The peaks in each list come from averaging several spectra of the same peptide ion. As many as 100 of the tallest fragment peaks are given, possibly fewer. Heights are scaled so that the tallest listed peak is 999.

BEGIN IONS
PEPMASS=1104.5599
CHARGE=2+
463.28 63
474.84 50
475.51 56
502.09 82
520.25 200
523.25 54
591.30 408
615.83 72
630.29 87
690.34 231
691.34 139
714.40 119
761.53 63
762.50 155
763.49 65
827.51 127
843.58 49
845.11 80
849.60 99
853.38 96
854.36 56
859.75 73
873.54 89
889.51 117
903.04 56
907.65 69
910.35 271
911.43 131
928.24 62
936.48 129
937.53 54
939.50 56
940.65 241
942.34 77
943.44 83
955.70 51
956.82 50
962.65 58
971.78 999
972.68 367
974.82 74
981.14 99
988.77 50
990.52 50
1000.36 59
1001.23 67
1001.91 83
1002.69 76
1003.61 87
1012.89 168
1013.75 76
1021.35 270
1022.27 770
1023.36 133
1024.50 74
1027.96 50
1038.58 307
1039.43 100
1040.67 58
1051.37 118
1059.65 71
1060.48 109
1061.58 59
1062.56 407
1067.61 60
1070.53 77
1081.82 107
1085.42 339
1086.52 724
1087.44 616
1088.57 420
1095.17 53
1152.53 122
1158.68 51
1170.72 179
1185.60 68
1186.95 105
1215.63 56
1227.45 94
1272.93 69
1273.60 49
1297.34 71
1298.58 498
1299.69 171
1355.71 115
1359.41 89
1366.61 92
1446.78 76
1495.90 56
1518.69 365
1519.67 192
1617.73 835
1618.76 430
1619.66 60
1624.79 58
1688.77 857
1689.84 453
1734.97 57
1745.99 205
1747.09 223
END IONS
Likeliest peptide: (+304.21)-AVSEASSSFGAGYVAGPVTF
Reliability: secure, 99%
Mods: an iTRAQ 8-plex tag on the N-terminus
Chemical formula: C93[13C]7H150N23[15N]O32
Monoisotopic mass: 2207.1053 Da
Organism: Arabidopsis thaliana
Matched peaks: 463.28 y4, 520.25 y5, 591.30 y6, 690.34 y7, 853.38 y8, 910.35 y9, 1038.58 y11, 1185.60 y12, 1446.78 y15, 691.34 b4, 762.50 b5, 849.60 b6, 936.48 b7, 1170.72 b9, 1227.45 b10, 1298.58 b11, 1355.71 b12, 1518.69 b13, 1617.73 b14, 1688.77 b15, 1152.53 b9-H2O, 763.49 b5 isotope, 854.36 y8 isotope, 911.43 y9 isotope, 937.53 b7 isotope, 1039.43 y11 isotope, 1299.69 b11 isotope, 1519.67 b13 isotope, 1618.76 b14 isotope, 1689.84 b15 isotope

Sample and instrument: Taxonomy: Arabidopsis thaliana. Fragmentation = CID. The fragment scans are low resolution (about ±0.5 m/z).